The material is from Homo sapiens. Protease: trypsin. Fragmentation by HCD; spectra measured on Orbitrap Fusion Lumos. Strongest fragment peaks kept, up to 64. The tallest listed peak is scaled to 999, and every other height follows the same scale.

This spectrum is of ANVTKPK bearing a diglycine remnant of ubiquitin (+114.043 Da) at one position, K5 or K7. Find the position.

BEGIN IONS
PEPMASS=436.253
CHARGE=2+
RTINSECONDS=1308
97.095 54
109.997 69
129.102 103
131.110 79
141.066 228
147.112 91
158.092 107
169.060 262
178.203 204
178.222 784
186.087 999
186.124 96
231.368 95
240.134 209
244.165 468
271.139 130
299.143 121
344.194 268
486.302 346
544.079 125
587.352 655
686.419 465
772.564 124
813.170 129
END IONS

ion(s): y1 at 147.112 and y2 at 244.165 | fits: K5 | does not fit: K7. The residue carrying it is K5: ANVTK[+114.0429]PK.

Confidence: secure, 99%
Identified fragments: 147.112 [y1], 244.165 [y2], 486.302 [y3], 587.352 [y4], 686.419 [y5], 186.087 [b2], 129.102 [y1-H2O], 169.060 [b2-NH3], 158.092 [a2], 344.194 [internal TK[+114.0429]]